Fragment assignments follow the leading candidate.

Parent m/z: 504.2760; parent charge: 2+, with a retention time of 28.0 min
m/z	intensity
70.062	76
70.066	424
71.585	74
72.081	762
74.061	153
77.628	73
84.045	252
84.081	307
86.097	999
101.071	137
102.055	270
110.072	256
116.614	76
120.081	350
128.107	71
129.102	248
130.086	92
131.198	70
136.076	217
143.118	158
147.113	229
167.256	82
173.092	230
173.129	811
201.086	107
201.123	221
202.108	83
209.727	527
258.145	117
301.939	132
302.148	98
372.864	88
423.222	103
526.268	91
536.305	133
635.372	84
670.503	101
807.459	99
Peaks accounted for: 147.11 y1, 423.22 y3, 536.31 y4, 635.37 y5, 807.46 y7, 201.09 b2, 129.10 y1-H2O, 130.09 y1-NH3, 258.15 y2-H2O, 173.09 a2, 72.08 imm V, 74.06 imm T, 84.05 imm E-H2O, 84.08 imm K-NH3, 86.10 imm L/I, 102.06 imm E, 120.08 imm F
Candidate sequences:
1. AETAVLFEK	99%
Modifications: none | Theoretical neutral mass: 1006.5335 Da | Matched intensity: 54% | Measured neutral mass: 1006.537 Da

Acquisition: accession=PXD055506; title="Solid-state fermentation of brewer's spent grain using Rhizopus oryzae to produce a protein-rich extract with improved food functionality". Species in the dataset: Hordeum vulgare and Rhizopus arrhizus. Proteins extracted in iST PreOmics Lyse buffer with focused ultrasonication, digested with the iST PreOmics kit; LC-MS/MS on a Q Exactive HF. Experimental condition: treatment: solid-state fermentation with Rhizopus oryzae. Digestion enzyme: trypsin. Instrument = Q Exactive HF; fragmentation = HCD.